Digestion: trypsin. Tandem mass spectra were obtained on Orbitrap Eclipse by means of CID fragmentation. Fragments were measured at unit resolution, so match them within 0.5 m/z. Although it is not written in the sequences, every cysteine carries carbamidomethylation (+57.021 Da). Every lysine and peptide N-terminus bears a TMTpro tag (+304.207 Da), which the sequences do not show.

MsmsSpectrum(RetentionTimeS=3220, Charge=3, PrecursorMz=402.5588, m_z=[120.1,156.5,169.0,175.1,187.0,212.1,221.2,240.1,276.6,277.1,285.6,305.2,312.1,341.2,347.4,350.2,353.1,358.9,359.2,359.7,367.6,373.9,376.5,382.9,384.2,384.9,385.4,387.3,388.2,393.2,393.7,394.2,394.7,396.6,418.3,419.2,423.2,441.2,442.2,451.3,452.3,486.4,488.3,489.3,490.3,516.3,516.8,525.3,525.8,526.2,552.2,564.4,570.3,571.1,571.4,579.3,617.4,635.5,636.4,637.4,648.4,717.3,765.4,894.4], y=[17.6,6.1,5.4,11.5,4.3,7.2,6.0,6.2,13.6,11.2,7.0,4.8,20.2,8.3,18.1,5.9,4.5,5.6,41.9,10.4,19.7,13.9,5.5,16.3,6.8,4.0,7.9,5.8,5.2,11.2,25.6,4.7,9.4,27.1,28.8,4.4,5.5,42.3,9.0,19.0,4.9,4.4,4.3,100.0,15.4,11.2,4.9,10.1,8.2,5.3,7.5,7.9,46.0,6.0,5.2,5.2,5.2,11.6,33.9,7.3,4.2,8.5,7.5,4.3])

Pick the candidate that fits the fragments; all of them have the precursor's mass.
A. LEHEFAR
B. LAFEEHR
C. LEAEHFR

B: LAFEEHR.

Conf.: very high, 99%
Identified fragments: 175.1 (y1) | 312.1 (y2) | 441.2 (y3) | 221.2 (y3(2+)) | 570.3 (y4) | 285.6 (y4(2+)) | 717.3 (y5) | 359.2 (y5(2+)) | 418.3 (b1) | 489.3 (b2) | 636.4 (b3) | 765.4 (b4) | 894.4 (b5) | 516.3 (b6(2+)) | 423.2 (y3-H2O) | 276.6 (y4-H2O(2+)) | 396.6 (prec-H2O(3+)) | 120.1 (immonium F) | 419.2 (b1 13C) | 442.2 (y3 13C) | 490.3 (b2 13C) | 637.4 (b3 13C)